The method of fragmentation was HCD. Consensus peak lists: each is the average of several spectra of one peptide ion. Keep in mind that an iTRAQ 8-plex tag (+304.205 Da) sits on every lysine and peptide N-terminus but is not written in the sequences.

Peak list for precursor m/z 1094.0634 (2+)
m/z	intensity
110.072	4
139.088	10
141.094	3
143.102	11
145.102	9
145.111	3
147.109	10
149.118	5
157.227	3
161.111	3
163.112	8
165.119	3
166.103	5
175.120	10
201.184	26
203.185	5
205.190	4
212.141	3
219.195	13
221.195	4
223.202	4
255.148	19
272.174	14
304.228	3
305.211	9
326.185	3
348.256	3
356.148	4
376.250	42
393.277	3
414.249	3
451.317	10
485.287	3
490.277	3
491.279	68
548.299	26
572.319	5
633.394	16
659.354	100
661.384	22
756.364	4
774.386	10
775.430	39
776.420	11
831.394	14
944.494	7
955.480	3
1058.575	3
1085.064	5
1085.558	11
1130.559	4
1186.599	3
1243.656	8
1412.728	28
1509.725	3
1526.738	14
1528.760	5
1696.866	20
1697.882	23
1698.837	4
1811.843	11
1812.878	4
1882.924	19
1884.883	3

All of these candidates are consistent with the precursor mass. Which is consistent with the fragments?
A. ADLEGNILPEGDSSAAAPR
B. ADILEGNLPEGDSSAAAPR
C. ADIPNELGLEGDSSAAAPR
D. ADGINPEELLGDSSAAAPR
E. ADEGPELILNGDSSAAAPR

D, which is ADGINPEELLGDSSAAAPR. Matching b and y ions: 13 for A, 13 for B, 16 for C, 22 for D and 13 for E.

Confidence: very high, 99%
Ion assignments:
175.12  y1
255.15  y2-NH3
272.17  y2
305.21  intact tag
326.19  y3-NH3
348.26  a1
356.15  PEE internal
376.25  b1
414.25  y4
485.29  y5
491.28  b2
548.30  b3
572.32  y6
633.39  a4
659.35  y7
661.38  b4
756.36  y8-H2O
774.39  y8
775.43  b5
776.42  b5 M+1
831.39  y9
944.49  y10
1085.06  prec-H2O++
1085.56  prec-NH3++
1130.56  b8
1186.60  y12
1243.66  b9
1412.73  y14
1509.73  y15-NH3
1526.74  y15
1528.76  b12
1696.87  y17
1697.88  y17 M+1
1811.84  y18